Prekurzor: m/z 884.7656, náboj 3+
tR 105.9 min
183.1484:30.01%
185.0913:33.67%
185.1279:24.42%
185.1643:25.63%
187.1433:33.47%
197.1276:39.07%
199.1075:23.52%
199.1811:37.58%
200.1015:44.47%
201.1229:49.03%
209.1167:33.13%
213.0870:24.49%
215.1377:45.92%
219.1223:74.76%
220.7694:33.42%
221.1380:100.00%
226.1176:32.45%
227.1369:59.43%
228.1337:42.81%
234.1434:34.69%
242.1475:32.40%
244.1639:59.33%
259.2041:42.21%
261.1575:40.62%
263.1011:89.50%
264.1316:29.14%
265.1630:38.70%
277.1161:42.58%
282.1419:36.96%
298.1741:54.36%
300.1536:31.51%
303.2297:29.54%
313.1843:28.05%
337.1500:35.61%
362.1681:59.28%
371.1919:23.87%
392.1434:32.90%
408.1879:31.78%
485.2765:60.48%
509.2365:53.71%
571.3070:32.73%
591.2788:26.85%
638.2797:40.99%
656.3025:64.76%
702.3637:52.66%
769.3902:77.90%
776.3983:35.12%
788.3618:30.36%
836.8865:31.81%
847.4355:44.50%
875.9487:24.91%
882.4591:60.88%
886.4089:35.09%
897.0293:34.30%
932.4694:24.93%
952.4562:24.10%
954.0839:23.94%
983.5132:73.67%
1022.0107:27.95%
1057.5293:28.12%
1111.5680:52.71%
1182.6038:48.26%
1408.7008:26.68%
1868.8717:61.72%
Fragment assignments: y(2) 234.1434, y(3) 337.1500, y(4) 408.1879, y(6) 656.3025, y(7) 769.3902, y(8) 882.4591, y(9) 983.5132, y(10) 1111.5680, y(11) 1182.6038, b(2) 263.1011, b(3) 362.1681, b(4) 509.2365, b(5) 638.2797, internal PTT-H2O 282.1419, internal ISP 298.1741, internal PTT 300.1536, internal PTTA 371.1919, internal FED 392.1434
Call: FDVFEDFISPTTAAQTLLFTACSK [secure]
Calculated monoisotopic mass: 2651.2829 Da; Precursor error: -3.0 ppm; Share of listed intensity explained: 34%; Bond coverage: 13 of 23; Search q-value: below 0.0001; Protein: Importin-7 (IPO7, O95373); Organism: Homo sapiens; Precursor neutral mass: 2651.275 Da; Residues the ladder does not order: F1-D2, D6-A13, F19-T20, S23-K24

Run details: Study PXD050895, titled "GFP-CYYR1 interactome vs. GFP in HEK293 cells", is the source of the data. Sample origin: Homo sapiens. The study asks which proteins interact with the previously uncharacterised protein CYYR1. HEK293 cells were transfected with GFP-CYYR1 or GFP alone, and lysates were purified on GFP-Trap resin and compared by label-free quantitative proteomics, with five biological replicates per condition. Sample details: strain: HEK293; material: cell lysate; extract: GFP-Trap affinity pull-down. The enzyme used for digestion was trypsin. Acquired on Q Exactive HF-X with HCD.